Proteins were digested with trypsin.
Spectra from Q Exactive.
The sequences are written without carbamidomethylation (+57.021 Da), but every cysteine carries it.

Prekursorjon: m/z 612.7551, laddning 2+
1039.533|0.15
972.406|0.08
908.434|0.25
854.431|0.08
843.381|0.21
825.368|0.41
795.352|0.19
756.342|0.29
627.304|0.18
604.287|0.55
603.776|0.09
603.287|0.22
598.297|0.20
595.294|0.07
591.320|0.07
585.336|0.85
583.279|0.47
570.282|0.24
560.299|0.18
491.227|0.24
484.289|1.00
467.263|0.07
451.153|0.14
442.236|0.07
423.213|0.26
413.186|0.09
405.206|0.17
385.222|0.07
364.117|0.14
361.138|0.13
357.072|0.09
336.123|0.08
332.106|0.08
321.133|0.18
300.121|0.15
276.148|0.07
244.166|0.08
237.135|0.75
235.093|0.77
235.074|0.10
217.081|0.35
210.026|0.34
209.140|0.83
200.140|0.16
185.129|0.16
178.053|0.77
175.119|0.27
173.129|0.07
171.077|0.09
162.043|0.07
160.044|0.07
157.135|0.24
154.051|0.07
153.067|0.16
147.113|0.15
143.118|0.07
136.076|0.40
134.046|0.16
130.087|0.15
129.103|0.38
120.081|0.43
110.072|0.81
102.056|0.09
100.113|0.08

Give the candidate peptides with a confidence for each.
HVWFGESM[+15.9949]TD
Conf.: very strong, 99%
Alternative assignments: none found

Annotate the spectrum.
E immonium 102.056 | H immonium 110.072 | F immonium 120.081 | y1 134.046 | a2 209.140 | y2-H2O 217.081 | y2 235.093 | b2 237.135 | internal-SM[+15.9949]T 336.123 | y3-H2O 364.117 | b3-H2O 405.206 | b7-H2O^2+ 413.186 | b3 423.213 | y4-H2O 451.153 | b4 570.282 | b5 627.304 | b6 756.342 | b7-H2O 825.368 | b7 843.381 | b8-H2O 972.406

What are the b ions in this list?
b2, b3, b4, b5, b6 and b7.

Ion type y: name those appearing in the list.
y1 and y2.

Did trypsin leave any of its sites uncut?
No site was missed.

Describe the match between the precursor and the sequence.
The calculated value is m/z 612.7531, and the resulting error is +3.2 ppm.